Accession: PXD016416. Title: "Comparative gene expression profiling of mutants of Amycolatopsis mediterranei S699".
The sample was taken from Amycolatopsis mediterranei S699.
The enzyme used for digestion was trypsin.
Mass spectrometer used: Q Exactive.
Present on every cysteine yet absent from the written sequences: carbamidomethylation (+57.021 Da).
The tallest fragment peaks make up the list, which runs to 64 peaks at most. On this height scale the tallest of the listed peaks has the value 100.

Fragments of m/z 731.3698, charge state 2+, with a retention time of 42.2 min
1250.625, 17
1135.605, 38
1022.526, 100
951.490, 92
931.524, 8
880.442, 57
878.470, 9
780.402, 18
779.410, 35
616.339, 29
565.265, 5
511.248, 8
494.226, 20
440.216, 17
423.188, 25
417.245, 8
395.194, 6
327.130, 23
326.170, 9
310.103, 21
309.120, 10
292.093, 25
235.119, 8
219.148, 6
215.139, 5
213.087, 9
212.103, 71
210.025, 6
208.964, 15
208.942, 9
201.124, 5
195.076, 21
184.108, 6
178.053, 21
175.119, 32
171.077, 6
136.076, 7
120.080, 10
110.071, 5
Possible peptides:
#1 NPDLAATYAQLER, probability 0.99
PTMs: none
Explained intensity: 80%
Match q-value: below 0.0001
Protein match: Glutathione hydrolase proenzyme (RAM_14045, A0A9R0NV79)
Location: 218-230
Organism: Amycolatopsis mediterranei
Order taken from the database: N1-P2, A9-Q10, L11-E12
Annotation:
- 175.119: y1 +R
- 417.245: y3 +LE
- 616.339: y5 +AQ
- 779.410: y6 +Y
- 880.442: y7 +T
- 951.490: y8 +A
- 1022.526: y9 +A
- 1135.605: y10 +L
- 1250.625: y11 +D
- 212.103: b2 +NP
- 327.130: b3 +D
- 440.216: b4 +L
- 511.248: b5 +A
- 195.076: b2-NH3
- 309.120: b3-H2O
- 310.103: b3-NH3
- 423.188: b4-NH3
- 494.226: b5-NH3
- 565.265: b6-NH3
- 184.108: a2
- 213.087: internal PD
- 326.170: internal PDL
- 136.076: imm(Y)